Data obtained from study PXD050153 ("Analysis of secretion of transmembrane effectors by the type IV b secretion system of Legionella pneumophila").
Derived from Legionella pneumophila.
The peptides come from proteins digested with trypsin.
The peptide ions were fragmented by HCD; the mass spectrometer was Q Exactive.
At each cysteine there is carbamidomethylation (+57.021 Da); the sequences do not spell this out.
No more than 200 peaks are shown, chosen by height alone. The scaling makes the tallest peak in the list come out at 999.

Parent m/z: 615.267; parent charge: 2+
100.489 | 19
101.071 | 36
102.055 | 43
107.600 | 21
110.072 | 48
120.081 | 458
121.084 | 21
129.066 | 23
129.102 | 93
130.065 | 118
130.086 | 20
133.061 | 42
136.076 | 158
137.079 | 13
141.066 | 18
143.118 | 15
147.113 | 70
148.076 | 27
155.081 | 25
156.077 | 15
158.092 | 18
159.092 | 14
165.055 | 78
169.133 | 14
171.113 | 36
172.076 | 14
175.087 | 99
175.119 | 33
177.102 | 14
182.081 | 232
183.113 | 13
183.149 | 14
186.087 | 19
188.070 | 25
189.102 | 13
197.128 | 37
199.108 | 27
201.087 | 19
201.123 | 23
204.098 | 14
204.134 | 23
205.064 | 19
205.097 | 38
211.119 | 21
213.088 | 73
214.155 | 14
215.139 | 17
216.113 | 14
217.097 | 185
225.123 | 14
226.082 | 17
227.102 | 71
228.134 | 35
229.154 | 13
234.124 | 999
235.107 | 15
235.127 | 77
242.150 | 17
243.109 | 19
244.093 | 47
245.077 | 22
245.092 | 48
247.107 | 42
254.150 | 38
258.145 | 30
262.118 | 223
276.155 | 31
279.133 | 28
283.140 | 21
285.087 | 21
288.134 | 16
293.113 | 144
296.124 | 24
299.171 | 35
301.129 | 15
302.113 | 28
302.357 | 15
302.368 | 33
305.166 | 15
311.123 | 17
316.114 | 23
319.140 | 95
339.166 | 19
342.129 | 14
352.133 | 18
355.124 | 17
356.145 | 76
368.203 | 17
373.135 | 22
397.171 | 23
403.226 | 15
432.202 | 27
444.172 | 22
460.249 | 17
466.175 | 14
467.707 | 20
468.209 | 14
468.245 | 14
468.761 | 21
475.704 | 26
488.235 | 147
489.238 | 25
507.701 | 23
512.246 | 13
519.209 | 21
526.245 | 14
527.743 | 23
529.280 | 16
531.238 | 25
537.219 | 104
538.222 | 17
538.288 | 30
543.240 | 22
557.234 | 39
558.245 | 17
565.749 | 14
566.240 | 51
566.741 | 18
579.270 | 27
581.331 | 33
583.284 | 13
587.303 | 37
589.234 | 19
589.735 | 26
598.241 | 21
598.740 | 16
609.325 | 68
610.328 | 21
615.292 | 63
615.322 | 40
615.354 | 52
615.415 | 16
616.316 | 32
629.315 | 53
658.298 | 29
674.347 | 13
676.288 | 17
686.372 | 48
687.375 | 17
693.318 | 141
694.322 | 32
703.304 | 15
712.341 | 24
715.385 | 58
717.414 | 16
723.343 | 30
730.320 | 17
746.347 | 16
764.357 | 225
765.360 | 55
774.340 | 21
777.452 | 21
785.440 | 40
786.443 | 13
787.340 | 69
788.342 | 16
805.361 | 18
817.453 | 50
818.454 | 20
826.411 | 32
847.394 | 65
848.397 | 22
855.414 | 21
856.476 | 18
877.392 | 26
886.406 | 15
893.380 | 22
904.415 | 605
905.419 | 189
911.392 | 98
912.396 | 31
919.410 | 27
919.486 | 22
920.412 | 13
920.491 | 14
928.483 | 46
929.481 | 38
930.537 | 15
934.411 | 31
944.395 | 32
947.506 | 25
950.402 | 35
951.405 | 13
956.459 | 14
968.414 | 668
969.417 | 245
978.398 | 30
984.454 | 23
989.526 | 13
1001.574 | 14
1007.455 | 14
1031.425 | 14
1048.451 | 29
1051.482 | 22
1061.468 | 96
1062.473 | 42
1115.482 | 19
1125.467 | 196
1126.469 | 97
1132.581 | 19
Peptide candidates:
#1 NFGM[Oxidation]ARPEEY 99%
Modifications: oxidation on M4; Monoisotopic mass: 1228.5183 Da; Matched intensity: 55%; Cleavages seen: 7 of 9; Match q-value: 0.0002; Taxon: Legionella pneumophila; Observed mass: 1228.519 Da
Peaks accounted for: Imm-E 102.055; Imm-F 120.081; Imm-F isotope 121.084; Imm-Y 136.076; Imm-Y isotope 137.079; FG-CO internal 177.102; y1 182.081; PE-CO internal 199.108; GM[Oxidation] internal 205.064; FG internal 205.097; PE internal 227.102; a2 234.124; a2 isotope 235.127; b2-NH3 245.092; b2 262.118; y2-H2O 293.113; b3-H2O 301.129; b3-NH3 302.113; y2 311.123; b3 319.140; FGM[Oxidation] internal 352.133; PEE internal 356.145; GM[Oxidation]AR internal 432.202; b4 466.175; y8-H2O++ 475.704; RPEE internal 512.246; y4-H2O 519.209; y9-CH4SO++ 526.245; y9++ 558.245; b6-CH4SO 629.315; b6-NH3 676.288; b6 693.318; b6 isotope 694.322; y6-H2O 746.347; y6 764.357; y6 isotope 765.360; y7-CH4SO 847.394; y7-CH4SO isotope 848.397; b8-CH4SO 855.414; y7-H2O 893.380; y8-CH4SO 904.415; y8-CH4SO isotope 905.419; y7 911.392; y7 isotope 912.396; b8 919.410; b8 isotope 920.412; y8-H2O 950.402; y8-H2O isotope 951.405; y8 968.414; y8 isotope 969.417; b9-CH4SO 984.454; b9-NH3 1031.425; b9 1048.451; y9-CH4SO 1051.482; y9 1115.482